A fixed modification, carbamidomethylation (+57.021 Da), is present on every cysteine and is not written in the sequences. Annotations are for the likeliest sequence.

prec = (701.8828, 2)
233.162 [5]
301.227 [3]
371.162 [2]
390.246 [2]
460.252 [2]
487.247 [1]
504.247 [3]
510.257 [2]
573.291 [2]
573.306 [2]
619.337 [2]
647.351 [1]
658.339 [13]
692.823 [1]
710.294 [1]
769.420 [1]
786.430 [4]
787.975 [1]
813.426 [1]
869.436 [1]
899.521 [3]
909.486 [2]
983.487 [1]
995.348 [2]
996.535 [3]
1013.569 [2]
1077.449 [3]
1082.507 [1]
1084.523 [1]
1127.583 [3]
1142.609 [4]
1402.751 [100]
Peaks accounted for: y6 658.339; y7 786.430; y8 899.521; y9 1013.569; y10 1142.609; b4 504.247; y4-17 487.247; y7-17 769.420; y9-17 996.535; y11-18^2 619.337; a2 233.162
Plausible peptides:
#1 FIENLKPGDLEK	90%
Mods: none
Chemical formula: C64H103N15O20
Monoisotopic mass: 1401.7504 Da
Mass error: +0.5 ppm
Share of listed intensity explained: 23%
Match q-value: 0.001
Measured neutral mass: 1401.751 Da
Residues the ladder does not order: F1-I2, P7-K12

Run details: Taxonomy: Nicotiana benthamiana. Experimental condition: material: leaf; treatment: TurboID-EYFP-p14 (bait); extract: streptavidin enrichment of biotinylated proteins; dose: 200 µM biotin; time: 40 h post-infiltration plus 6 h biotin; method: timsTOF Pro 2, DDA. Digestion of the proteins employed trypsin.